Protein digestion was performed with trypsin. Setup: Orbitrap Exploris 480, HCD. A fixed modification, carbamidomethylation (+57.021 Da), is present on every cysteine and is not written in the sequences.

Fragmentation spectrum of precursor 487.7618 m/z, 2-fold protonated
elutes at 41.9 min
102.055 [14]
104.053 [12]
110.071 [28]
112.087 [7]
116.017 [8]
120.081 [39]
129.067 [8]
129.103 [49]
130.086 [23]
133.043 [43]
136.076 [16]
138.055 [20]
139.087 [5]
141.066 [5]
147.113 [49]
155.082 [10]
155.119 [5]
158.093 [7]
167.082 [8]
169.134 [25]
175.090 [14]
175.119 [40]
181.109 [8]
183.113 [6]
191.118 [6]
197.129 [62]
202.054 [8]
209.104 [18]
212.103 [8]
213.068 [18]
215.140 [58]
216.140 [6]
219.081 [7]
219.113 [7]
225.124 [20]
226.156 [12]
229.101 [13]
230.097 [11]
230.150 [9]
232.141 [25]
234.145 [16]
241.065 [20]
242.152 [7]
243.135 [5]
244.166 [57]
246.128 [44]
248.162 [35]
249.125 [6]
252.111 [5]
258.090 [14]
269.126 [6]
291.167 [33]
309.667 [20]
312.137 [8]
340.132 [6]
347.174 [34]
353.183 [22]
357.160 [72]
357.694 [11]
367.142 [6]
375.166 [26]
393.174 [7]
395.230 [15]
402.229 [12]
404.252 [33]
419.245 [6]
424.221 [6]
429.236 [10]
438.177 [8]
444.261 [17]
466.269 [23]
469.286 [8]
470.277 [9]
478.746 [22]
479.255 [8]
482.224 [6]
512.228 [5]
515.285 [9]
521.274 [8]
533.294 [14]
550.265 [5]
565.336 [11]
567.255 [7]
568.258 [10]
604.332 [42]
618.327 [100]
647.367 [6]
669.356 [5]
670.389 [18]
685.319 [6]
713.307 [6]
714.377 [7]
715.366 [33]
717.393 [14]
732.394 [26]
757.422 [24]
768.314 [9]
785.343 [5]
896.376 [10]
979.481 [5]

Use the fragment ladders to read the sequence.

Precursor neutral mass is 973.509 Da (m/z 487.7618, charge state 2+).

Reading from the C-terminal end, the y series starts at water plus a proton (19.018):
y1 147.113: +128.095 = K
y2 234.145: +87.032 = S
y3 291.167: +57.022 = G
y4 404.252: +113.085 = L/I
y5 533.294: +129.042 = E
y6 604.332: +71.038 = A
y7 732.394: +128.062 = Q
Intact peptide (MH+) less the final y ion: 242.12 = a gap consistent with E + L/I, or K + N

Result: <242.12>QAELGSK, incomplete where a mass is shown. Any L could be I.

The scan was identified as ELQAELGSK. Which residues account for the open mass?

242.12 Da is EL, whose residues add up to 242.127.
Whole peptide: calculated 973.508 Da, measured 973.509.

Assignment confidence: confident, 99%
Assignments: a1 (102.055), y1-H2O (129.103), y1-NH3 (130.086), y1 (147.113), a2 (215.140), b2-H2O (225.124), y2 (234.145), b2 (243.135), y3 (291.167), b3-H2O (353.183), y7-H2O++ (357.694), y4 (404.252), b4-H2O (424.221), precursor-NH3++ (479.255), y5-H2O (515.285), y5 (533.294), y6 (604.332), y7-H2O (714.377), y7-NH3 (715.366), y7 (732.394)